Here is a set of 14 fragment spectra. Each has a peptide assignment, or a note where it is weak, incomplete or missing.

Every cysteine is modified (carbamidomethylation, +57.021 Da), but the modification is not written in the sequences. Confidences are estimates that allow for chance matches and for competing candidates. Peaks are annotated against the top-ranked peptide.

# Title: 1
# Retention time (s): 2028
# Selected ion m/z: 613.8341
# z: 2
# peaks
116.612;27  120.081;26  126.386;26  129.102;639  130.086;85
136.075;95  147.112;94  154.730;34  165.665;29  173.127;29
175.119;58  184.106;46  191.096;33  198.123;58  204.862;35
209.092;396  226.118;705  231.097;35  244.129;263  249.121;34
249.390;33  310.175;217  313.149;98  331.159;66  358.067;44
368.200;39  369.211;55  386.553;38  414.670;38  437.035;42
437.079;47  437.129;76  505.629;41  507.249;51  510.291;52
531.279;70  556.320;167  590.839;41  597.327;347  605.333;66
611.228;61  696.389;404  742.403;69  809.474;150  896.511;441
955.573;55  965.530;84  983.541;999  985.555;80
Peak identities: [(983.541, "y9"), (226.118, "b2-H2O"), (129.102, "y1-H2O"), (896.511, "y8"), (696.389, "y6"), (597.327, "y5"), (244.129, "b2"), (310.175, "y2"), (556.320, "y10²⁺"), (809.474, "y7"), (313.149, "b3-H2O"), (136.075, "imm. Y"), (147.112, "y1"), (130.086, "y1-NH3"), (965.530, "y9-H2O"), (531.279, "b5"), (331.159, "b3"), (510.291, "y4")]
Call: DKSSLVSSLYK (99%)
Molecular formula: C54H91N13O19; Error: -1.4 ppm; Share of listed intensity explained: 74%; Protein match: Hyccin (HYCC1, Q9BYI3); Position in protein: 33-43; Species: Homo sapiens

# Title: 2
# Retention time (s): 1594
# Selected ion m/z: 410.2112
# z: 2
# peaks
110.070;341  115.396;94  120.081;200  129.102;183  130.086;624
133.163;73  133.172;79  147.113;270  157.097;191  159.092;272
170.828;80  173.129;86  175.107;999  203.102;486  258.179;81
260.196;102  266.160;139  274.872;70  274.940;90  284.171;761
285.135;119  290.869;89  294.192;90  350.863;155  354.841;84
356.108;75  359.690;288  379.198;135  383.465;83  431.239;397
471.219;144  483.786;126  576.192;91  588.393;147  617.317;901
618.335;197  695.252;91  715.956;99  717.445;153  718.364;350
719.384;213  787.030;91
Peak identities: [(175.107, "a2"), (617.317, "y4"), (284.171, "y2"), (130.086, "y1-NH3"), (203.102, "b2"), (431.239, "y3"), (718.364, "y5"), (110.070, "imm. H"), (359.690, "y5²⁺"), (159.092, "imm. W"), (147.113, "y1"), (120.081, "imm. F"), (129.102, "y1-H2O"), (266.160, "y2-H2O"), (285.135, "internal FH")]
Call: TTWFHK (98%)
Molecular formula: C40H54N10O9; Error: +0.4 ppm; Share of listed intensity explained: 68%; Protein match: Myomesin-3 (MYOM3, Q5VTT5); Position in protein: 1252-1257; Species: Homo sapiens

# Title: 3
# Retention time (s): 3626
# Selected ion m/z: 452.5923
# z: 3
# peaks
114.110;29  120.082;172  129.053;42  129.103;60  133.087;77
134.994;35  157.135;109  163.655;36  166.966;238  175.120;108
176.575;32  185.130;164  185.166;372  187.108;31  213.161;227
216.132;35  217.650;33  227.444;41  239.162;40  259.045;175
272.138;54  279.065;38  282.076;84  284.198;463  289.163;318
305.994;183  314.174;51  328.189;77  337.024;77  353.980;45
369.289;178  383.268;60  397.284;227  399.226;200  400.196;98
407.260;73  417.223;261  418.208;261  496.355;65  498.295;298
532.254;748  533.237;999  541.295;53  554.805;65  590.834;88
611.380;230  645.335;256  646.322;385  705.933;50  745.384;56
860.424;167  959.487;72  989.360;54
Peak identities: [(533.237, "y4"), (284.198, "b3"), (646.322, "y5"), (185.166, "a2"), (289.163, "y2"), (418.208, "y3"), (611.380, "b6"), (213.161, "b2"), (397.284, "b4"), (399.226, "internal AIVD"), (369.289, "a4"), (860.424, "y7"), (185.130, "internal AI"), (157.135, "internal AI-CO"), (175.120, "y1"), (400.196, "y3-H2O"), (328.189, "internal IVD"), (959.487, "y8"), (496.355, "b5"), (383.268, "internal VAIV"), (745.384, "y6"), (272.138, "y2-NH3"), (314.174, "internal VDV")]
Call: LVAIVDVIDQ(+0.98)NR (98%)
Molecular formula: C59H102N16O20; Error: +7.0 ppm; Share of listed intensity explained: 59%; Protein match: Large ribosomal subunit protein eL14 (RPL14, P50914); Position in protein: 24-35; Species: Homo sapiens

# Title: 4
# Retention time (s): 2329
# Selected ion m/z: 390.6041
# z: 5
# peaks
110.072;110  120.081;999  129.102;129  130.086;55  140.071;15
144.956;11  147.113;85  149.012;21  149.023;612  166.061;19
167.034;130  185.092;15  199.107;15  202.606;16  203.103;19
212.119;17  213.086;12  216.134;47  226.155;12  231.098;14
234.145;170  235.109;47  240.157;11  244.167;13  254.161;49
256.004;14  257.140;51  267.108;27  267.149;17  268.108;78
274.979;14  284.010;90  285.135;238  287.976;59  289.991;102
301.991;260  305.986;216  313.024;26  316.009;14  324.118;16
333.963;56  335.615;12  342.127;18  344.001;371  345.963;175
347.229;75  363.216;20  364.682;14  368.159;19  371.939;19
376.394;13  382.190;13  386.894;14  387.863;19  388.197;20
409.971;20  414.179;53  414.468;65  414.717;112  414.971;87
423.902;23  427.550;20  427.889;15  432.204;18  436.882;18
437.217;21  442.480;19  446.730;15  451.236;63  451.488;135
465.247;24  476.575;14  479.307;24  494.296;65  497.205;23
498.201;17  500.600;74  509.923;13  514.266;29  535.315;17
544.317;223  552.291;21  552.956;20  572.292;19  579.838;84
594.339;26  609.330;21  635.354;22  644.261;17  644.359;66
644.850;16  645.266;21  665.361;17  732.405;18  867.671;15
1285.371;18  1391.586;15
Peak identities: [(120.081, "imm. F"), (544.317, "y9²⁺"), (234.145, "y2"), (129.102, "y1-H2O"), (110.072, "imm. H"), (147.113, "y1"), (579.838, "y10²⁺"), (347.229, "y3"), (644.359, "y11²⁺"), (494.296, "y4"), (130.086, "y1-NH3"), (414.179, "internal FHE"), (216.134, "y2-H2O"), (594.339, "internal PRPKD"), (479.307, "internal PRPK"), (635.354, "y11-H2O²⁺"), (552.291, "y14³⁺"), (609.330, "y5"), (363.216, "y9³⁺"), (368.159, "internal HET"), (432.204, "b3"), (535.315, "y9-H2O²⁺"), (267.149, "a2"), (386.894, "y10³⁺")]
Call: FFHETEAPRPKDFLSK (99%)
Molecular formula: C91H133N23O25; Error: -0.1 ppm; Share of listed intensity explained: 37%; Protein match: NADH dehydrogenase [ubiquinone] 1 alpha subcomplex subunit 6 (NDUFA6, P56556); Position in protein: 106-121; Species: Homo sapiens

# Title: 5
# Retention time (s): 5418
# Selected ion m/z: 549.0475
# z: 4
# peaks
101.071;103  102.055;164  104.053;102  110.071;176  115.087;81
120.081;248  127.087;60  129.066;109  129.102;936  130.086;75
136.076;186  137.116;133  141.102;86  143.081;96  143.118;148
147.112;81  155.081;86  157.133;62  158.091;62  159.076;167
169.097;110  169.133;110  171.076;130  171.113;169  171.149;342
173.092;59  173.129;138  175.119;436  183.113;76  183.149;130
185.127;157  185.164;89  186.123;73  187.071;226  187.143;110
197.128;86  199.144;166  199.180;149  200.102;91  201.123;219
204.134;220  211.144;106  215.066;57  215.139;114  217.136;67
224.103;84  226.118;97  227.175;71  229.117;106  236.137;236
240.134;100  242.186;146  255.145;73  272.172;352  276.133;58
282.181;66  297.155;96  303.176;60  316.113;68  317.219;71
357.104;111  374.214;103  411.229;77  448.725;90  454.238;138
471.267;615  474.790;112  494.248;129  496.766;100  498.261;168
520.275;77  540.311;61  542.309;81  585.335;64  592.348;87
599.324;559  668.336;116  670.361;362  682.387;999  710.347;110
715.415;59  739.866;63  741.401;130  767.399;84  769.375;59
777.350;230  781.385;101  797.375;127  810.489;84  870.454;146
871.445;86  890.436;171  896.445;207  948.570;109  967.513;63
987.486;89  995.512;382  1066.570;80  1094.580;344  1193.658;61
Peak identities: [(471.267, "y4"), (599.324, "y6"), (175.119, "y1"), (995.512, "b9"), (670.361, "y7"), (1094.580, "b10"), (171.149, "a2"), (236.137, "y4²⁺"), (498.261, "b9²⁺"), (199.144, "b2"), (102.055, "imm. E"), (454.238, "y4-NH3"), (741.401, "y8"), (101.071, "imm. Q"), (374.214, "y3"), (240.134, "internal APA"), (226.118, "internal GAP"), (297.155, "internal PAQ"), (200.102, "internal AAG"), (767.399, "b7"), (542.309, "y5"), (967.513, "a9"), (158.091, "y1-NH3"), (1193.658, "b11"), (303.176, "y2")]
Call: VVEGPREVEVVASTAAGAPAQR (95%)
Molecular formula: C93H157N29O32; Error: +2.7 ppm; Share of listed intensity explained: 33%; Protein match: KN motif and ankyrin repeat domain-containing protein 2 (KANK2, Q63ZY3); Position in protein: 332-353; Species: Homo sapiens

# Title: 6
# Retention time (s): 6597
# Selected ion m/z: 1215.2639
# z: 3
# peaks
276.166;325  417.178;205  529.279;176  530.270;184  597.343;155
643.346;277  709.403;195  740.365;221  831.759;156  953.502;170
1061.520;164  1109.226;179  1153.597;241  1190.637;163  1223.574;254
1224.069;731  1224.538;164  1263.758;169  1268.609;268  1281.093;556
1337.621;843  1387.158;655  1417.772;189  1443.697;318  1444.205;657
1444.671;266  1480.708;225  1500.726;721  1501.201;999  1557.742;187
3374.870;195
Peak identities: [(1337.621, "y22²⁺"), (1224.069, "y20²⁺ isotope"), (1500.726, "y25²⁺"), (1444.205, "y24²⁺ isotope"), (1387.158, "y23²⁺"), (1281.093, "y21²⁺"), (276.166, "y2"), (1443.697, "y24²⁺"), (643.346, "b6"), (1268.609, "y10"), (1223.574, "y20²⁺"), (1153.597, "y9"), (1480.708, "y12"), (740.365, "b7-NH3"), (417.178, "b4"), (530.270, "b5")]
Call: GFDPLLNLVLDGTIEYMRDPDDQYKLTEDTR picked at isotope +1 (80%); GFDPLLN(+0.98)LVLDGTIEYMRDPDDQYKLTEDTR (10%)
A deamidated peptide is hard to tell from a heavier isotope of the unmodified one.
Protein match: U6 snRNA-associated Sm-like protein LSm7 (LSM7, Q9UK45); Position in protein: 39-69; Species: Homo sapiens

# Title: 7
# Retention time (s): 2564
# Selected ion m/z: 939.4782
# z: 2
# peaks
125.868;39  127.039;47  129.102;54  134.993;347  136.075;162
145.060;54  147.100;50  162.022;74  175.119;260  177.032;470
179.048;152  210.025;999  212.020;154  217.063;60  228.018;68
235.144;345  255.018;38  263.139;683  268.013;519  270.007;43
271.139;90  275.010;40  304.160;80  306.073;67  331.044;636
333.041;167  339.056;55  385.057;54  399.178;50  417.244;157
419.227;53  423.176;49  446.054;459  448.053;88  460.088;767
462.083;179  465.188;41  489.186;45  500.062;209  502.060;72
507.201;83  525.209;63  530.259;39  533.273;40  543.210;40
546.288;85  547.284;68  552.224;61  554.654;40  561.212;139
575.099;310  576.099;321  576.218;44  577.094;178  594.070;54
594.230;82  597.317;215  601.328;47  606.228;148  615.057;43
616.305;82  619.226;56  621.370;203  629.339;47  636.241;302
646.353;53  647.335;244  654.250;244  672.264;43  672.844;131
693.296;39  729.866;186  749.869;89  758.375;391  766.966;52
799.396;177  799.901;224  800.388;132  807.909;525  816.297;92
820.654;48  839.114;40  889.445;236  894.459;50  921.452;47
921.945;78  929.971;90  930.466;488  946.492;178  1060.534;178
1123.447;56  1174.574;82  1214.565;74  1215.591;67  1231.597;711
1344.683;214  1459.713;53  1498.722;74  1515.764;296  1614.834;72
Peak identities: [(1231.597, "y11"), (263.139, "b2"), (807.909, "y15²⁺"), (930.466, "parent-NH3²⁺"), (758.375, "y14²⁺"), (235.144, "a2"), (1515.764, "y14"), (175.119, "y1"), (647.335, "y5"), (889.445, "y16²⁺"), (1344.683, "y12"), (729.866, "y13²⁺"), (946.492, "y8"), (1060.534, "y9"), (136.075, "imm. Y"), (417.244, "y3"), (800.388, "b8-NH3"), (672.844, "y12²⁺"), (271.139, "internal VGN"), (929.971, "parent-H2O²⁺"), (749.869, "y14-NH3²⁺"), (546.288, "y4"), (1174.574, "y10"), (616.305, "y11²⁺"), (304.160, "y2"), (1214.565, "y11-NH3"), (1498.722, "y14-NH3"), (1614.834, "y15"), (646.353, "b6"), (419.227, "b4"), (533.273, "b5")]
Call: VYVGNLGNNGNKTELER picked at isotope +1 (90%)
Molecular formula: C79H129N25O28; Share of listed intensity explained: 39%; Protein match: Serine/arginine-rich splicing factor 3 (SRSF3, P84103); Position in protein: 12-28; Species: Homo sapiens

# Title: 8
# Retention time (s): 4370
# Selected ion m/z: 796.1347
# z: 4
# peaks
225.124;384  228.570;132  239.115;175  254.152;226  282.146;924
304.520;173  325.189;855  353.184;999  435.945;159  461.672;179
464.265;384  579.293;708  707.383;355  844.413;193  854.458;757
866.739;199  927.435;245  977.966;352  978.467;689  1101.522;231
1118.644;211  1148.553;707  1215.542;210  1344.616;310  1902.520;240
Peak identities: [(353.184, "b4"), (282.146, "b3"), (325.189, "a4"), (854.458, "y7"), (579.293, "y5"), (1148.553, "y19²⁺"), (978.467, "y16²⁺ isotope"), (225.124, "b2"), (464.265, "y4"), (707.383, "y6"), (977.966, "y16²⁺"), (927.435, "y15²⁺"), (254.152, "a3"), (1215.542, "y10"), (239.115, "internal TH")]
Call: (-17.03)-QIGAFSEGINNLTHMLKEDDMFKDFAAR (90%)
Molecular formula: C140H213N37O44S2; Error: +2.8 ppm; Share of listed intensity explained: 80%; Protein match: Liprin-beta-1 (PPFIBP1, Q86W92); Position in protein: 971-998; Species: Homo sapiens

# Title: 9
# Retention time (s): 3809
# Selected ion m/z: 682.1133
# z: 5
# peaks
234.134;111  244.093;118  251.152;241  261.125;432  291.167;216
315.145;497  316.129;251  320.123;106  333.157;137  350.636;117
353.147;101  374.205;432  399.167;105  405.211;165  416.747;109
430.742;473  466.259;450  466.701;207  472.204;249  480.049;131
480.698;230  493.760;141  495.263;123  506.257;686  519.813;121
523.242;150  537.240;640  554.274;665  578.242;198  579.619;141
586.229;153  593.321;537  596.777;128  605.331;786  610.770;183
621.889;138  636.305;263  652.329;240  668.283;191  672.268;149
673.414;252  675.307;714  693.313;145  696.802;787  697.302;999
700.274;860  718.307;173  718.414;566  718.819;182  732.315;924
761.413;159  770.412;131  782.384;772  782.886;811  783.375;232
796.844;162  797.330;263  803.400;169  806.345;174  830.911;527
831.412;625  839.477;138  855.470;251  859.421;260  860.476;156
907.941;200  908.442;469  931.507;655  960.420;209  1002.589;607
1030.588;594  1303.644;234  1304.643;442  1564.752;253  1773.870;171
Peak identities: [(697.302, "b11²⁺ isotope"), (732.315, "b12²⁺"), (700.274, "b5"), (782.886, "y14²⁺ isotope"), (696.802, "b11²⁺"), (605.331, "y6"), (782.384, "y14²⁺"), (675.307, "internal PPYTTD"), (506.257, "y5"), (554.274, "y15³⁺"), (537.240, "b8²⁺"), (831.412, "y15²⁺ isotope"), (718.414, "y7"), (830.911, "y15²⁺"), (261.125, "internal PY"), (636.305, "internal PYLFD"), (797.330, "b6"), (859.421, "y16²⁺"), (855.470, "y8"), (251.152, "internal HL"), (652.329, "y12²⁺"), (1303.644, "y12"), (480.698, "b7²⁺"), (291.167, "y3"), (907.941, "y17²⁺"), (668.283, "b10²⁺"), (610.770, "b9²⁺"), (405.211, "y4"), (796.844, "b13²⁺"), (493.760, "y9²⁺"), (244.093, "internal DGA"), (350.636, "b5²⁺"), (399.167, "b6²⁺")]
Call: KCCNHPYLFDGAEPGPPYTTDMHLVTNSGK (99%)
Molecular formula: C148H220N40O47S3; Error: +2.5 ppm; Share of listed intensity explained: 58%; Protein match: SWI/SNF-related matrix-associated actin-dependent regulator of chromatin subfamily A member 5 (SMARCA5, O60264); Position in protein: 455-484; Species: Homo sapiens

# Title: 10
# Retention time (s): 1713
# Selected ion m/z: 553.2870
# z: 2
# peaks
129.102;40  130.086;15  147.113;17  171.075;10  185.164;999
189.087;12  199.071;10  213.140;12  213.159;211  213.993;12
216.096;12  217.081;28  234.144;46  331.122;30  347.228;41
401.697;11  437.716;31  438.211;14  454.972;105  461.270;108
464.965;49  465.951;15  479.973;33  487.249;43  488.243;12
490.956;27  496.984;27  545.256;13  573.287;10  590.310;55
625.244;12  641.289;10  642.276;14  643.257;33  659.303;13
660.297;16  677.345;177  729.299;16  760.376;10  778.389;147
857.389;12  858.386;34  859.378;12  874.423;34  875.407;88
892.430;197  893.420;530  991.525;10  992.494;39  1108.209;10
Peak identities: [(185.164, "a2"), (893.420, "y8"), (213.159, "b2"), (677.345, "y6"), (778.389, "y7"), (461.270, "y4"), (875.407, "y8-H2O"), (590.310, "y5"), (234.144, "y2"), (347.228, "y3"), (129.102, "y1-H2O"), (992.494, "y9"), (331.122, "internal SEN"), (217.081, "internal N(+0.98)T"), (147.113, "y1"), (130.086, "y1-NH3"), (438.211, "y8-H2O²⁺"), (189.087, "internal TS"), (760.376, "y7-H2O"), (573.287, "y5-NH3"), (199.071, "internal N(+0.98)T-H2O"), (171.075, "internal TS-H2O")]
Call: LVN(+0.98)TSENLSK (99%)
Molecular formula: C46H80N12O19; Error: -6.2 ppm; Share of listed intensity explained: 76%; Protein match: Vesicle transport through interaction with t-SNAREs homolog 1B (VTI1B, Q9UEU0); Position in protein: 181-190; Species: Homo sapiens

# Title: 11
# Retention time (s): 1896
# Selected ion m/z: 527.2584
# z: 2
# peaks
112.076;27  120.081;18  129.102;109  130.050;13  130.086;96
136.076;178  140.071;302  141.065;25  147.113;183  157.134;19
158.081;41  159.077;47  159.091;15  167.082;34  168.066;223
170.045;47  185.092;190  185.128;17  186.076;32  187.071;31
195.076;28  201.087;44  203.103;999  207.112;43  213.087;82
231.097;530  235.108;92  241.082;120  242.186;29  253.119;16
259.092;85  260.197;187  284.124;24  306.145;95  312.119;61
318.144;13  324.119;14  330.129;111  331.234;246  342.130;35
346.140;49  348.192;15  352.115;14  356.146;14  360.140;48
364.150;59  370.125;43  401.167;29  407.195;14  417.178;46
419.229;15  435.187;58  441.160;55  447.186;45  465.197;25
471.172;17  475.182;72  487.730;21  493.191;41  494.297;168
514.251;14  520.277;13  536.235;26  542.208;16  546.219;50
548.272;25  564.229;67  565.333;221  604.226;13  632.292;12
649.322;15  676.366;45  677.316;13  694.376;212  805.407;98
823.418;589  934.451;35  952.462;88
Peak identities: [(203.103, "a2"), (823.418, "y7"), (231.097, "b2"), (331.234, "y3"), (565.333, "y5"), (694.376, "y6"), (260.197, "y2"), (147.113, "y1"), (136.076, "imm. Y"), (494.297, "y4"), (241.082, "internal EE-H2O"), (330.129, "internal EEA"), (129.102, "y1-H2O"), (805.407, "y7-H2O"), (130.086, "y1-NH3"), (306.145, "internal AYA"), (235.108, "internal AY"), (952.462, "y8"), (259.092, "internal EE"), (213.087, "b2-H2O"), (312.119, "internal EEA-H2O"), (364.150, "internal EAY"), (435.187, "internal EAYA"), (346.140, "internal EAY-H2O"), (360.140, "b3"), (676.366, "y6-H2O"), (201.087, "internal EA"), (207.112, "internal AY-CO"), (493.191, "internal EEAY"), (934.451, "y8-H2O"), (342.130, "b3-H2O"), (242.186, "y2-H2O"), (157.134, "internal AL-CO"), (471.172, "b4-H2O"), (185.128, "internal AL"), (542.208, "b5-H2O"), (348.192, "internal YAL"), (419.229, "internal AYAL")]
Call: TEEEAYALK (99%)
Molecular formula: C46H72N10O18; Error: -0.3 ppm; Share of listed intensity explained: 74%; Protein match: Carboxypeptidase A6 (CPA6, Q8N4T0); Position in protein: 49-57; Species: Homo sapiens

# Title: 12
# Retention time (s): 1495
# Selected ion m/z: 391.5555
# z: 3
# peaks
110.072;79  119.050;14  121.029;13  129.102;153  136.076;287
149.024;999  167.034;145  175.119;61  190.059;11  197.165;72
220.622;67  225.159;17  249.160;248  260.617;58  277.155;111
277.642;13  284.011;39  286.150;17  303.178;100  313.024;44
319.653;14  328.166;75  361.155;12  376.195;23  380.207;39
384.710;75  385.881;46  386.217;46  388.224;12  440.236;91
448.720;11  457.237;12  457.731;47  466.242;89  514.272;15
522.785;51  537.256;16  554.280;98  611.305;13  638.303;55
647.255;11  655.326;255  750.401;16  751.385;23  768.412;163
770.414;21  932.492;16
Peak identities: [(136.076, "imm. Y"), (655.326, "y5"), (249.160, "internal LY-CO"), (768.412, "y6"), (277.155, "internal LY"), (303.178, "y2"), (554.280, "y4"), (440.236, "y3"), (466.242, "y7²⁺"), (110.072, "imm. H"), (328.166, "y5²⁺"), (384.710, "y6²⁺"), (220.622, "y3²⁺"), (175.119, "y1"), (638.303, "y5-NH3"), (522.785, "y8²⁺"), (457.731, "y7-NH3²⁺"), (386.217, "parent-NH3³⁺ isotope"), (385.881, "parent-NH3³⁺"), (751.385, "y6-NH3"), (376.195, "y6-NH3²⁺"), (286.150, "y2-NH3"), (225.159, "b2-NH3"), (537.256, "y4-NH3"), (750.401, "y6-H2O"), (514.272, "y8-NH3²⁺"), (319.653, "y5-NH3²⁺"), (277.642, "y4²⁺"), (388.224, "b3-NH3"), (457.237, "y7-H2O²⁺")]
Call: KLYLTNHQR (99%)
Molecular formula: C52H85N17O14; Error: -1.3 ppm; Share of listed intensity explained: 57%; Protein match: Zinc finger protein 610 (ZNF610, Q8N9Z0); Position in protein: 412-420; Species: Homo sapiens

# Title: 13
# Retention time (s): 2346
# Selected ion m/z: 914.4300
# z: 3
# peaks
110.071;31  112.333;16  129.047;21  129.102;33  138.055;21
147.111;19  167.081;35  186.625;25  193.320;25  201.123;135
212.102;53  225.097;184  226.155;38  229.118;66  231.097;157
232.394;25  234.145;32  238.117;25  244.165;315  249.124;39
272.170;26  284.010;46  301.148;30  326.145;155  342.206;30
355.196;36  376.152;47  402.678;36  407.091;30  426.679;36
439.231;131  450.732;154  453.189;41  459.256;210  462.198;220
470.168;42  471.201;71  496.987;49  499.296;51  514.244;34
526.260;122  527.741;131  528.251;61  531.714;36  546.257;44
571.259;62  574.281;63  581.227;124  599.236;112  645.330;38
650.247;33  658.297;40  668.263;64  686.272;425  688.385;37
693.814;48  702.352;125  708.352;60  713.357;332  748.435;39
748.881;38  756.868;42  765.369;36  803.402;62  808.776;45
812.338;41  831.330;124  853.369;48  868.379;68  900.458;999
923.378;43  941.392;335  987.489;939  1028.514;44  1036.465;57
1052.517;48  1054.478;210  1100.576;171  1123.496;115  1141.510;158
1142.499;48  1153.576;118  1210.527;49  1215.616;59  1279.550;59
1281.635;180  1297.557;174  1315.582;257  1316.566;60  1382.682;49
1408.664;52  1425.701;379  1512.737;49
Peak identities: [(900.458, "y8"), (987.489, "y9"), (686.272, "b7"), (1425.701, "y13"), (941.392, "b10"), (713.357, "y13²⁺"), (244.165, "y2"), (1315.582, "b14"), (462.198, "b10-H2O²⁺"), (459.256, "y4"), (1054.478, "b11"), (225.097, "b2"), (1297.557, "b14-H2O"), (1100.576, "y10"), (1141.510, "b12"), (326.145, "internal PNN"), (450.732, "y8²⁺"), (201.123, "internal LS"), (527.741, "b11²⁺"), (439.231, "internal PNNL"), (702.352, "y6"), (581.227, "b6-H2O"), (526.260, "internal PNNLS"), (1123.496, "b12-H2O"), (599.236, "b6"), (471.201, "b10²⁺"), (668.263, "b7-H2O"), (571.259, "b12²⁺"), (803.402, "y7"), (1036.465, "b11-H2O"), (212.102, "internal PN"), (1408.664, "y13-NH3"), (1210.527, "b13-H2O"), (1512.737, "y14"), (923.378, "b10-H2O"), (756.868, "y14²⁺"), (812.338, "b17-NH3²⁺"), (658.297, "b14²⁺"), (645.330, "y5"), (226.155, "y2-H2O"), (355.196, "y3-NH3"), (426.679, "b9-H2O²⁺"), (129.102, "y1-H2O"), (110.071, "imm. H"), (147.111, "y1")]
Call: SHSESASPSALSSSPNNLSPTGWSQPK picked at isotope +1 (90%)
Molecular formula: C115H178N34O44; Share of listed intensity explained: 76%; Protein match: RAF proto-oncogene serine/threonine-protein kinase (RAF1, P04049); Position in protein: 283-309; Species: Homo sapiens

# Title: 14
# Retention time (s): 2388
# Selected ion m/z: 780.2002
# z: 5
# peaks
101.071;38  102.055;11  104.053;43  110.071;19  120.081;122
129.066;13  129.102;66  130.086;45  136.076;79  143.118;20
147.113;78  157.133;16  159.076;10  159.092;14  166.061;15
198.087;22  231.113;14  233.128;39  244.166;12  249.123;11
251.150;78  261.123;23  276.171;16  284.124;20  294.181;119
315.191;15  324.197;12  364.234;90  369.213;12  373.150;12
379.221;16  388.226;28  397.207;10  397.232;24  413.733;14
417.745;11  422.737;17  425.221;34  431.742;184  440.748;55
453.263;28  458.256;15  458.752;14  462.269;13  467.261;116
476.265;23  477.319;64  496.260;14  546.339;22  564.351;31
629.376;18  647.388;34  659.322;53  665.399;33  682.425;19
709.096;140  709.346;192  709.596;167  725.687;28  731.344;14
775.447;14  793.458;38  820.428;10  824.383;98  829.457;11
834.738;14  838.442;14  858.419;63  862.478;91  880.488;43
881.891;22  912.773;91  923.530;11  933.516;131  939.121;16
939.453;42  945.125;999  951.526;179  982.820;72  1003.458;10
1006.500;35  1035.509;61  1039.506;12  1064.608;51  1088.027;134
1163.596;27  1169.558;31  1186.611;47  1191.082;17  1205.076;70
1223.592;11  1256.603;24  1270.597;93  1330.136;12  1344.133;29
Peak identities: [(945.125, "y24³⁺"), (431.742, "b8-H2O²⁺"), (951.526, "b9"), (933.516, "b9-H2O"), (120.081, "imm. F"), (294.181, "y2"), (467.261, "b9-H2O²⁺"), (824.383, "y14²⁺"), (862.478, "b8-H2O"), (912.773, "y23³⁺"), (364.234, "b3"), (136.076, "imm. Y"), (147.113, "y1"), (251.150, "b2"), (982.820, "y25³⁺"), (129.102, "y1-H2O"), (477.319, "b4"), (858.419, "y22³⁺"), (1035.509, "y27³⁺"), (440.748, "b8²⁺"), (659.322, "y5"), (1064.608, "b10"), (130.086, "y1-NH3"), (104.053, "imm. M"), (880.488, "b8"), (233.128, "internal PY-CO"), (101.071, "imm. Q"), (793.458, "b7"), (1006.500, "y26³⁺"), (647.388, "b6-H2O"), (425.221, "y3"), (665.399, "b6"), (564.351, "b5"), (388.226, "b7-H2O²⁺"), (397.232, "b7²⁺"), (261.123, "internal PY"), (476.265, "b9²⁺"), (881.891, "y15²⁺"), (546.339, "b5-H2O"), (110.071, "imm. H"), (276.171, "y2-H2O"), (834.738, "y21³⁺"), (731.344, "y13²⁺"), (775.447, "b7-H2O"), (159.092, "imm. W"), (496.260, "y4"), (369.213, "internal SAIP"), (324.197, "b6-H2O²⁺"), (102.055, "imm. E"), (923.530, "a9"), (159.076, "internal SA")]
Call: IHLISTQSAIPYALRVELEDWNGRTSTADYAMFK (98%)
Molecular formula: C175H270N46O53S; Error: +2.0 ppm; Share of listed intensity explained: 71%; Protein match: Fibrinogen gamma chain (FGG, P02679); Position in protein: 259-292; Species: Homo sapiens

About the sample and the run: Species sampled: Homo sapiens. For digestion, trypsin was used. Tandem mass spectra were obtained by HCD.